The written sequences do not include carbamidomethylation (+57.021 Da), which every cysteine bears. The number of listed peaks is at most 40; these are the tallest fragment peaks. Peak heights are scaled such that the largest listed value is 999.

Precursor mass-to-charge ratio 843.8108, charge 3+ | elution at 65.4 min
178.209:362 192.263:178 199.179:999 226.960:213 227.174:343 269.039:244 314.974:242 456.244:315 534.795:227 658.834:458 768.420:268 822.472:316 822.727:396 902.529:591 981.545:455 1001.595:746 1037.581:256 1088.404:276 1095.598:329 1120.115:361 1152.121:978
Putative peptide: IINDLAERFPM[Oxidation]IVVAQTVDKLK, toss-up, 60%
Fragment assignments:
178.209 362 none
192.263 178 none
199.179 999 a2
226.960 213 none
227.174 343 b2
269.039 244 none
314.974 242 none
456.244 315 b4
534.795 227 none
658.834 458 b11²⁺
768.420 268 y20³⁺
822.472 316 prec-CH4SO³⁺
822.727 396 none
902.529 591 y8
981.545 455 none
1001.595 746 y9
1037.581 256 y18²⁺
1088.404 276 none
1095.598 329 none
1120.115 361 y20-CH4SO²⁺
1152.121 978 y20²⁺

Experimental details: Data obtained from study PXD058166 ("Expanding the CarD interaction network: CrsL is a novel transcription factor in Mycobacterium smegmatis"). This one is from Mycolicibacterium smegmatis. Conditions of this sample: material: cells; genotype: CarD-FLAG; treatment: anhydrotetracycline induction; dose: 1 ng/mL anhydrotetracycline; time: exponential phase (6 h); medium: Middlebrook 7H9 with 0.2% glycerol and 0.05% Tween 80; extract: anti-FLAG immunoprecipitation eluate. The proteins had been digested by trypsin. Note that the data were acquired on Orbitrap Fusion Lumos with HCD fragmentation.